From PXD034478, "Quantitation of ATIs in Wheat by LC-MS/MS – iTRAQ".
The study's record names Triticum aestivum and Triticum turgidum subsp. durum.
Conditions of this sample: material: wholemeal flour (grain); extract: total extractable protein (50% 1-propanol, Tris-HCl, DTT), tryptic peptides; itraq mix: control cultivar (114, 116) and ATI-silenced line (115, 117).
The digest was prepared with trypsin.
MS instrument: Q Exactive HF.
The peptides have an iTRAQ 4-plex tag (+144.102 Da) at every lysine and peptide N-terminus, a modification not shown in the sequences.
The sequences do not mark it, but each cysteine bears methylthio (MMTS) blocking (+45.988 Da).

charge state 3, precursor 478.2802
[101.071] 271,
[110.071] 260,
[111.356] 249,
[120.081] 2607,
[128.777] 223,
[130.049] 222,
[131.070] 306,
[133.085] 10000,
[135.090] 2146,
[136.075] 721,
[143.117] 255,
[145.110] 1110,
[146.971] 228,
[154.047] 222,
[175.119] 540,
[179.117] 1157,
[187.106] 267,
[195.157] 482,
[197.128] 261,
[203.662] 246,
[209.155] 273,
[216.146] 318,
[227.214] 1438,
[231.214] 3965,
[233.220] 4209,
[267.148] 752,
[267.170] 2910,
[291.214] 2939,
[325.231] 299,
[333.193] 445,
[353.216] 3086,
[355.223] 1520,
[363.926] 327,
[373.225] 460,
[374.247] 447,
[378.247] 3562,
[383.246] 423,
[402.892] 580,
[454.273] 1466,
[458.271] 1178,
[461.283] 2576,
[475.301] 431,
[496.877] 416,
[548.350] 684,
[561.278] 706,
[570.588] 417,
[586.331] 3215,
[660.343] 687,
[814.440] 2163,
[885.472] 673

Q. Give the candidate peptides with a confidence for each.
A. ALEQLDAAVSK (99%)

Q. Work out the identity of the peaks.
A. Imm-Q at 101.07, intact tag at 145.11, b1 at 216.15, y1 at 291.21, y2 at 378.25, b3 at 458.27, y4 at 548.35, b4 at 586.33, b6 at 814.44, b7 at 885.47

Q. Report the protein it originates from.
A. superoxide dismutase (TRITD_2Av1G281680, A0A9R1P7Z0, Triticum turgidum), residues 70 to 80 (other genes whose proteins hold it: 8).

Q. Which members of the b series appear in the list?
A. b1, b3, b4, b6 and b7.